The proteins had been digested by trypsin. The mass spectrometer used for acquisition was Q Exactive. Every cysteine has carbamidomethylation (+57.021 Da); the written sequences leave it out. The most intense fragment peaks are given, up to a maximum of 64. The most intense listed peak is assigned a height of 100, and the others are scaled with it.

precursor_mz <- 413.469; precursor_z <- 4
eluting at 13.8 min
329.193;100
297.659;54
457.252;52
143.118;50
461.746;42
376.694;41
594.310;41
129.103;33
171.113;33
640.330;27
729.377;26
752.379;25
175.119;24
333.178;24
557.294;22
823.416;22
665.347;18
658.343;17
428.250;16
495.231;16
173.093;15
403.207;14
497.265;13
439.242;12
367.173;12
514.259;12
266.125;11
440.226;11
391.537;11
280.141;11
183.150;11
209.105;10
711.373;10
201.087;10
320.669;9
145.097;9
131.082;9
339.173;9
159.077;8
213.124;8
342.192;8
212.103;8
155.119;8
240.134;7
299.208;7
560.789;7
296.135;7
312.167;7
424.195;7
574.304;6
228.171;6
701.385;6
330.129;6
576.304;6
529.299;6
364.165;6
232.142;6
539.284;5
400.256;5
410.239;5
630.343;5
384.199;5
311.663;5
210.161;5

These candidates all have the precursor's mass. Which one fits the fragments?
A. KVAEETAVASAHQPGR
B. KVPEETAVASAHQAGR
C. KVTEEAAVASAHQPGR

Answer: A
Number of matched b and y ions: 19 for A, 3 for B and 16 for C.

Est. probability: 99%
Interpreted peaks:
131.082: internal AS-CO
143.118: internal VA-CO
145.097: internal TA-CO
159.077: internal AS
171.113: internal VA
173.093: internal TA
175.119: y1
201.087: internal AE
209.105: internal AH
210.161: b2-H2O
228.171: b2
232.142: y2
266.125: internal HQ
296.135: internal SAH
297.659: y5++
299.208: b3
312.167: y3-NH3
320.669: b6-H2O++
329.193: y3
330.129: internal AEE
333.178: y6++
367.173: internal ASAH
376.694: y7++
400.256: a4
403.207: y8-H2O++
410.239: b4-H2O
424.195: internal SAHQ
428.250: b4
439.242: y4-H2O
440.226: y4-NH3
457.252: y4
461.746: y9++
497.265: y10++
529.299: a5
539.284: b5-H2O
557.294: b5
594.310: y5
630.343: a6
640.330: b6-H2O
658.343: b6
665.347: y6
701.385: a7
711.373: b7-H2O
729.377: b7
752.379: y7
823.416: y8